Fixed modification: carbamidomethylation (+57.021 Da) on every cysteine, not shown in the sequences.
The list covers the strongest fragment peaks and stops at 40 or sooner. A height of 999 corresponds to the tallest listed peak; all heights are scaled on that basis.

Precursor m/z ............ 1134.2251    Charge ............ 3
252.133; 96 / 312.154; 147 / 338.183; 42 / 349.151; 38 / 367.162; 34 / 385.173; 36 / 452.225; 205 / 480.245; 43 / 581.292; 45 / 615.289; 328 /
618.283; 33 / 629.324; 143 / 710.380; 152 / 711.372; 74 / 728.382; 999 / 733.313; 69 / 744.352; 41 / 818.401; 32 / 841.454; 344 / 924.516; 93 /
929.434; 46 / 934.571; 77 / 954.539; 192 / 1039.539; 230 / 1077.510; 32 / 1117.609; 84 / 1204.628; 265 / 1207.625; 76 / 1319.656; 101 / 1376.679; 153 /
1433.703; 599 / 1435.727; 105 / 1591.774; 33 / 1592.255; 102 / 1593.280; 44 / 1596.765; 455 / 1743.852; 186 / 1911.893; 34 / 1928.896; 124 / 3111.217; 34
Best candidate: none found

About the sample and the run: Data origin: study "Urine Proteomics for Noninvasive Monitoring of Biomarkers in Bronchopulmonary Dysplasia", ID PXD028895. Organism of origin: Homo sapiens. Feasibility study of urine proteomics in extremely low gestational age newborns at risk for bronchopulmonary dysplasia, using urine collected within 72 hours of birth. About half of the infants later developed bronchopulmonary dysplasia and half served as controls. Sample conditions: material: urine; time: within 72 hours of birth; extract: MStern Blotting tryptic digest. Protease for the digest: trypsin. Spectra from Q Exactive, fragmentation method HCD.